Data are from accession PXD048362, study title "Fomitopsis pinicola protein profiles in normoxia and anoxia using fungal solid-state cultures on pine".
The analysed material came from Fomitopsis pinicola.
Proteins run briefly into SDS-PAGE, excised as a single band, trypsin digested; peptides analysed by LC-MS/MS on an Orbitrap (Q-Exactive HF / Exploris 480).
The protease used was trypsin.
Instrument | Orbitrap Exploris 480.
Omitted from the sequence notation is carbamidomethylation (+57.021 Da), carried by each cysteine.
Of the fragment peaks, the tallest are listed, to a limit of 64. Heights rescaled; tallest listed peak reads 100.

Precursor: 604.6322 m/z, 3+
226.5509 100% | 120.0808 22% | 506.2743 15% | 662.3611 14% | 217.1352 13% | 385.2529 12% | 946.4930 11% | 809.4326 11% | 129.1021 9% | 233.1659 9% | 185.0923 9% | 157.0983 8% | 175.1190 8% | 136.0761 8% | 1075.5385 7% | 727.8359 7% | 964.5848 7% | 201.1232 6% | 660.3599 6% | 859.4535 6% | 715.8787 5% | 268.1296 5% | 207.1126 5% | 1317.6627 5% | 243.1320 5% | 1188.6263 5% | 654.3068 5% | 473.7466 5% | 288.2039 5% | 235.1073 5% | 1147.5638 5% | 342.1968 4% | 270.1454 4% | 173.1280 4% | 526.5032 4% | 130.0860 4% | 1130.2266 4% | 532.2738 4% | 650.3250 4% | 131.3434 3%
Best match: FLPFCMDQIKDELR
Probability: 0.99
Chemical formula: C81H126N20O23S2; Mass error: +0.1 ppm; Matched intensity: 18%; Backbone bonds with an ion: 7 of 13; Protein: ARM repeat-containing protein (FOMPIDRAFT_148769, S8FBW6); Residues: 717-730; Observed mass: 1810.875 Da
Labelled peaks:
226.5509 100% [?] | 120.0808 22% [immonium F] | 506.2743 15% [?] | 662.3611 14% [?] | 217.1352 13% [?] | 385.2529 12% [?] | 946.4930 11% [?] | 809.4326 11% [?] | 129.1021 9% [?] | 233.1659 9% [a(2)] | 185.0923 9% [?] | 157.0983 8% [?] | 175.1190 8% [y(1)] | 136.0761 8% [?] | 1075.5385 7% [?] | 727.8359 7% [y(11)²⁺] | 964.5848 7% [?] | 201.1232 6% [?] | 660.3599 6% [y(5)] | 859.4535 6% [?] | 715.8787 5% [?] | 268.1296 5% [?] | 207.1126 5% [?] | 1317.6627 5% [?] | 243.1320 5% [?] | 1188.6263 5% [?] | 654.3068 5% [y(10)²⁺] | 473.7466 5% [?] | 288.2039 5% [y(2)] | 235.1073 5% [?] | 1147.5638 5% [y(9)] | 342.1968 4% [?] | 270.1454 4% [?] | 173.1280 4% [?] | 526.5032 4% [?] | 130.0860 4% [?] | 1130.2266 4% [?] | 532.2738 4% [y(4)] | 650.3250 4% [?] | 131.3434 3% [?]